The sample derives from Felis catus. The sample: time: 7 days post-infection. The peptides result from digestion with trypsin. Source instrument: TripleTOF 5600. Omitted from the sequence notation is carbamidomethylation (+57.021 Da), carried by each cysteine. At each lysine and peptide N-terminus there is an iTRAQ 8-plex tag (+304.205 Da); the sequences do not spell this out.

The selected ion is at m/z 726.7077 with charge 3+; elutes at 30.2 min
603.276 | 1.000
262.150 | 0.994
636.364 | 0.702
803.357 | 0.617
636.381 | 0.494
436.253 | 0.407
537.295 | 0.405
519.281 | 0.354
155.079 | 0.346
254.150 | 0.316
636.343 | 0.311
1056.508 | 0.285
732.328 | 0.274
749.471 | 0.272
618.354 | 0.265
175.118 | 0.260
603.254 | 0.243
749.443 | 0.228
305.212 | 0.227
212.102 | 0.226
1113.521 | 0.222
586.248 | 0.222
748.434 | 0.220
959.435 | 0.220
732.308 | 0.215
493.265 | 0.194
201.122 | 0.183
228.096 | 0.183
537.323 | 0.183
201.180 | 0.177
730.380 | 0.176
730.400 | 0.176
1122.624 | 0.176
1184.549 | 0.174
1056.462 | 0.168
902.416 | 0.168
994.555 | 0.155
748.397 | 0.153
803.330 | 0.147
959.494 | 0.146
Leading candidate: MTVISGTAGPGVAEPEDSR
Estimated confidence: 0.99
Elemental formula: C84[13C]7H152N25[15N]O33S | Calculated mass: 2177.0941 Da | Bonds covered: 14 of 18 | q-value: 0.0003 | Precursor neutral mass: 2177.101 Da
Fragment assignments: 175.12 -> y1 | 262.15 -> y2 | 603.28 -> y5 | 732.31 -> y6 | 803.36 -> y7 | 902.42 -> y8 | 959.44 -> y9 | 1056.51 -> y10 | 1113.52 -> y11 | 1184.55 -> y12 | 436.25 -> b1 | 537.30 -> b2 | 636.36 -> b3 | 749.44 -> b4 | 994.56 -> b7 | 1122.62 -> b9 | 586.25 -> y5-NH3 | 519.28 -> b2-H2O | 618.35 -> b3-H2O | 201.12 -> int TV | 212.10 -> int GPG | 254.15 -> int PGV | 305.21 -> whole tag